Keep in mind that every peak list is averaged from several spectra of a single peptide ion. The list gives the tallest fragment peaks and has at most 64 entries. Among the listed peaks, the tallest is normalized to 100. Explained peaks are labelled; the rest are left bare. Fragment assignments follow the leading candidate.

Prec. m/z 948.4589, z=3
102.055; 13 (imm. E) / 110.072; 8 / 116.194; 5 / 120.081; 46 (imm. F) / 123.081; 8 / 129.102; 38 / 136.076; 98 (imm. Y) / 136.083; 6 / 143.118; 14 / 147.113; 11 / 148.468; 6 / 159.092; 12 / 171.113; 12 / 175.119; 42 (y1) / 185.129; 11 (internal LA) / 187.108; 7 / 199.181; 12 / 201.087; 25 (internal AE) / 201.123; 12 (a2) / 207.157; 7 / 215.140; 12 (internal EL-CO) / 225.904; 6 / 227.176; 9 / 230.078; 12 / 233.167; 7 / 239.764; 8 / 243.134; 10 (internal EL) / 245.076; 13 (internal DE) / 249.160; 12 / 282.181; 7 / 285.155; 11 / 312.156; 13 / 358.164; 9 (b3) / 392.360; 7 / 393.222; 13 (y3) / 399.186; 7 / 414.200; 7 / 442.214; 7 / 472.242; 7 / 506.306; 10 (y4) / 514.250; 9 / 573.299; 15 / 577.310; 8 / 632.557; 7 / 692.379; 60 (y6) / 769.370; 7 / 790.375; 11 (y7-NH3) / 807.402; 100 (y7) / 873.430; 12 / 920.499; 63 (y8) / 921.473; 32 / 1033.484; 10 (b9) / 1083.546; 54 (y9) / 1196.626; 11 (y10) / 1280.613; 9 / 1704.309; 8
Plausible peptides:
1) LDEQFSAELAELAN[Deamidated]DIYLN[Deamidated]GELFAR, probability 0.90
Share of listed intensity explained: 62%
Protein match: Dipeptidyl carboxypeptidase (dcp, P24171)
Residues: 91-115
Stretches of unproven order: L1-E3, Q4-L9, A10-D15, G20-E21, F23-A24

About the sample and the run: The sample was sourced from Escherichia coli. Which fragmentation method? HCD.